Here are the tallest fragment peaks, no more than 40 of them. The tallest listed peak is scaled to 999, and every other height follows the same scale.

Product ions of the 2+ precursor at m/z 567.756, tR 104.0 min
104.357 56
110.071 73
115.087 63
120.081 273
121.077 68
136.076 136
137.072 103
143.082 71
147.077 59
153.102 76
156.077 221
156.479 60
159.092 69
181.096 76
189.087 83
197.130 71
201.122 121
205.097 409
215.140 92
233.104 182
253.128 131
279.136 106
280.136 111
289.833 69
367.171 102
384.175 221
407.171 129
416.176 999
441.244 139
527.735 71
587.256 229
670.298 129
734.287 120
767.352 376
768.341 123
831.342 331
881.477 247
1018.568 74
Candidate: FGVPM(+15.99)GYGGPH [99%]
Mods: oxidation on M5; Molecular formula: C52H71N13O14S; Intensity explained: 59%; Backbone bonds with an ion: 7 of 10; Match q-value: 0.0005; Precursor neutral mass: 1133.497 Da; Cleavage: one end was not made by the enzyme
Annotation:
416.176 → y8++
205.097 → b2
831.342 → y8
120.081 → immonium F
587.256 → y6
384.175 → y8-CH4SO++
156.077 → y1
136.076 → immonium Y
253.128 → y2
670.298 → y7-CH4SO
768.341 → b7
734.287 → y7
367.171 → y4
110.071 → immonium H
197.130 → int VP

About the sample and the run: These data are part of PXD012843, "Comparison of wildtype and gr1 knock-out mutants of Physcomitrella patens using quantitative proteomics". Biological source: Physcomitrium patens. Conditions of this sample: material: protonema; treatment: high light; time: 1 h; mixed genotypes: wild type background (plastid roGFP2 sensor line) and gr1 knockout. Enzymatic digestion was performed using trypsin. The instrument was Q Exactive, and the fragmentation method was HCD.